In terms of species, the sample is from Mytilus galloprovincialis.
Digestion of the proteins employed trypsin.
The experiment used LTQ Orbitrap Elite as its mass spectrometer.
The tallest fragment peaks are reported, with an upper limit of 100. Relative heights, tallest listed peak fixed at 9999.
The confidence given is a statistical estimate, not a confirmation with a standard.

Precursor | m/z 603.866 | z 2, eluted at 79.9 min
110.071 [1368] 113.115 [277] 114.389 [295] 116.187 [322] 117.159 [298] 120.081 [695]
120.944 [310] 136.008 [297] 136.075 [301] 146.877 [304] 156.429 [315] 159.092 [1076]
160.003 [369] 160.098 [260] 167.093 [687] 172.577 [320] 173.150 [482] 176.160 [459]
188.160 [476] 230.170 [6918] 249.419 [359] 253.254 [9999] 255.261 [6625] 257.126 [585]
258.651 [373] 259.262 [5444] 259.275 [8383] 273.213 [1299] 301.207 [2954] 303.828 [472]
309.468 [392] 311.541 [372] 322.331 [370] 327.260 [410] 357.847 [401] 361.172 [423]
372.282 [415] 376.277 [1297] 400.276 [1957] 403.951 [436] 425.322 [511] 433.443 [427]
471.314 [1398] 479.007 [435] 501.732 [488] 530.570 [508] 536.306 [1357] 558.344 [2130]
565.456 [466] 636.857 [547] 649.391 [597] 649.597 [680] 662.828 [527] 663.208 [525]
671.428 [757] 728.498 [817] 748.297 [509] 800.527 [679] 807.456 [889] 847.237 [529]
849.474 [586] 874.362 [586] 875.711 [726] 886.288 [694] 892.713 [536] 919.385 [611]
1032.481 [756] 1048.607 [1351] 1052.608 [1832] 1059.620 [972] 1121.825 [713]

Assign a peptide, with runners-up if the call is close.
(tmt)-AVASLC(cam)K(tmt) (confidence 99%)

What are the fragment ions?
376.277: y1+
536.306: y2+
649.391: y3+
807.456: y5+
301.207: b1+
400.276: b2+
471.314: b3+
558.344: b4+
671.428: b5+
273.213: a1+
372.282: a2+
230.170: whole tag

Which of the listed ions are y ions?
y1, y2, y3 and y5.

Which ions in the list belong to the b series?
b1, b2, b3, b4 and b5.